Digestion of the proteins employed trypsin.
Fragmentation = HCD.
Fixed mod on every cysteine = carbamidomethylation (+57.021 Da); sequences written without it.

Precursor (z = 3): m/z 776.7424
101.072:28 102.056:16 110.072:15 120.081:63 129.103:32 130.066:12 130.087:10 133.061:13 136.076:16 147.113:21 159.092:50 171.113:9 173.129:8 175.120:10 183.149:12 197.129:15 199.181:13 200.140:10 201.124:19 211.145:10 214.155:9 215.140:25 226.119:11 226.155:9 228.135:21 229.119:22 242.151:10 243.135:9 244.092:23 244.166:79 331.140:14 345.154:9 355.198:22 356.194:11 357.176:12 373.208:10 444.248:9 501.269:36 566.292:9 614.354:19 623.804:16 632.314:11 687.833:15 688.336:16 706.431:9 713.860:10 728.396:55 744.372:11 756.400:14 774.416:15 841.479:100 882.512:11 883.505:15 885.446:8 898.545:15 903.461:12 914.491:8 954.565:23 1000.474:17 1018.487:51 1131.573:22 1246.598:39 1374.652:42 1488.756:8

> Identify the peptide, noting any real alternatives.
ELFRVEEDLDQILNLGAEPK
Certainty: 99%
Other possibilities: none

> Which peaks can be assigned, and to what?
imm(Q) = 101.072 | a1 = 102.056 | imm(F) = 120.081 | y1-H2O = 129.103 | y1-NH3 = 130.087 | y1 = 147.113 | internal-LG = 171.113 | internal-LN-CO = 200.140 | internal-VE-CO = 201.124 | internal-QI-CO = 214.155 | a2 = 215.140 | y2-H2O = 226.155 | internal-LN = 228.135 | internal-VE = 229.119 | internal-QI = 242.151 | b2 = 243.135 | internal-DQ = 244.092 | y2 = 244.166 | y3-H2O = 355.198 | internal-NLGA = 356.194 | internal-LDQ = 357.176 | y3 = 373.208 | y4 = 444.248 | y5 = 501.269 | b9^2 = 566.292 | y6 = 614.354 | b10^2 = 623.804 | b11^2 = 687.833 | b11^2 M+1 = 688.336 | y7 = 728.396 | b12^2 = 744.372 | b6-H2O = 756.400 | b6 = 774.416 | y8 = 841.479 | b7-H2O = 885.446 | b7 = 903.461 | y9 = 954.565 | b8-H2O = 1000.474 | b8 = 1018.487 | b9 = 1131.573 | b10 = 1246.598 | b11 = 1374.652

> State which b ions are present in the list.
b2, b6, b7, b8, b9, b10, b11 and b12.

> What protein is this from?
HCLS1-binding protein 3 (HS1BP3, Q53T59), residues 304 to 323.

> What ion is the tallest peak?
m/z 841.479: y8, the last 8 residues (LNLGAEPK), charge 1+.

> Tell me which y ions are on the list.
y1, y2, y3, y4, y5, y6, y7, y8 and y9.